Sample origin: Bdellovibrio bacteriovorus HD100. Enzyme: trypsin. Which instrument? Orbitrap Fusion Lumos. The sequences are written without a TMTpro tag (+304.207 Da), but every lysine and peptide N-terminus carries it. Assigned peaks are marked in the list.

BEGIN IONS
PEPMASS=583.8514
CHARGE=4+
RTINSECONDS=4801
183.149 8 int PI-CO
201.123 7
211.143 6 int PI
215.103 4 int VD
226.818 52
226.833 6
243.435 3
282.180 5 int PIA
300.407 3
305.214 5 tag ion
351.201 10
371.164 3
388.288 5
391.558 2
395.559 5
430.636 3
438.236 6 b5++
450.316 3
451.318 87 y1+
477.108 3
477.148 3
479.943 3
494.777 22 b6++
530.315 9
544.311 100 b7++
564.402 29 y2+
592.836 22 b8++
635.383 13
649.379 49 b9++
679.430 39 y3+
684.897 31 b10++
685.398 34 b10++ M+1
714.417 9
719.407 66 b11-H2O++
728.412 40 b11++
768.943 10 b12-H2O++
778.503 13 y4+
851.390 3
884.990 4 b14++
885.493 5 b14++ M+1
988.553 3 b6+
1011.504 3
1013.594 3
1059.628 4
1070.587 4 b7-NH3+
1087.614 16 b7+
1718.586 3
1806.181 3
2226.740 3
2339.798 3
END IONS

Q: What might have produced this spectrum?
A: NNRGELVPIASVVDIK - near certain

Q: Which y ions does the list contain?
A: y1, y2, y3 and y4.

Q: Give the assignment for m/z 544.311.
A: The peak at m/z 544.311 is the ion b7++, which here means the first 7 residues (NNRGELV), charge 2+.